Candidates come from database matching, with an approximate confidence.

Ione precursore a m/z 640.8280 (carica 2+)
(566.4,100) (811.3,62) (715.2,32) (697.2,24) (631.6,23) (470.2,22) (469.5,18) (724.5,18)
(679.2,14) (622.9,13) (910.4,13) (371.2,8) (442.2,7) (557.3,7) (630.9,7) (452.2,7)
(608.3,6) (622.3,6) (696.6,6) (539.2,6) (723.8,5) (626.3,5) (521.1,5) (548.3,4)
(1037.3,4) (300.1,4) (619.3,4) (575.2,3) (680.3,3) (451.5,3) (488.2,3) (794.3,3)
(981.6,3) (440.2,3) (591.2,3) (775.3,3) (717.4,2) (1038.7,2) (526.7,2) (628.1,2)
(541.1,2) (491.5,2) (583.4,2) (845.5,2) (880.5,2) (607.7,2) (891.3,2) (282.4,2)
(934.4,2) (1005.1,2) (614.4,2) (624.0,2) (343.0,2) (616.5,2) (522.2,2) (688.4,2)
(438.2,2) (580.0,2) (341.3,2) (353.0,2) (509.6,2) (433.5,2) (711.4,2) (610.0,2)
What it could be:
  SPDAVSSAPPPGAK	0.99
PTMs: none; Chemical formula: C55H89N15O20; Calculated mass: 1279.6408 Da; Precursor mass error: +0.5 ppm; Intensity explained: 67%; Backbone bonds with an ion: 5 of 13; Neutral mass: 1279.641 Da
Explained peaks:
(566.4,100)[y_6] (811.3,62)[y_9] (715.2,32)[b_8] (697.2,24)[b_8-H2O] (631.6,23)[p-H2O^2+] (470.2,22)[b_5] (469.5,18)[unassigned] (724.5,18)[y_8]
(679.2,14)[unassigned] (622.9,13)[unassigned] (910.4,13)[y_10] (371.2,8)[b_4] (442.2,7)[a_5] (557.3,7)[b_6] (630.9,7)[unassigned] (452.2,7)[unassigned]
(608.3,6)[unassigned] (622.3,6)[unassigned] (696.6,6)[unassigned] (539.2,6)[b_6-H2O] (723.8,5)[unassigned] (626.3,5)[b_7-H2O] (521.1,5)[unassigned] (548.3,4)[y_6-H2O]
(1037.3,4)[unassigned] (300.1,4)[b_3] (619.3,4)[unassigned] (575.2,3)[unassigned] (680.3,3)[unassigned] (451.5,3)[unassigned] (488.2,3)[unassigned] (794.3,3)[unassigned]
(981.6,3)[y_11] (440.2,3)[unassigned] (591.2,3)[unassigned] (775.3,3)[unassigned] (717.4,2)[unassigned] (1038.7,2)[unassigned] (526.7,2)[unassigned] (628.1,2)[unassigned]
(541.1,2)[unassigned] (491.5,2)[y_11^2+] (583.4,2)[unassigned] (845.5,2)[unassigned] (880.5,2)[unassigned] (607.7,2)[unassigned] (891.3,2)[unassigned] (282.4,2)[unassigned]
(934.4,2)[unassigned] (1005.1,2)[unassigned] (614.4,2)[unassigned] (624.0,2)[unassigned] (343.0,2)[unassigned] (616.5,2)[unassigned] (522.2,2)[unassigned] (688.4,2)[unassigned]
(438.2,2)[unassigned] (580.0,2)[unassigned] (341.3,2)[unassigned] (353.0,2)[unassigned] (509.6,2)[unassigned] (433.5,2)[unassigned] (711.4,2)[unassigned] (610.0,2)[unassigned]

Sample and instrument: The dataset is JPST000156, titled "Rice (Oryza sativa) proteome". The sample material stems from Oryza sativa. Sample conditions: material: undifferentiated cultured cells; extract: tryptic digest; fraction: SCX fraction 1. Cleavage enzyme: trypsin. The instrument used was LTQ Orbitrap. MS2 resolution: low (0.5 m/z tolerance).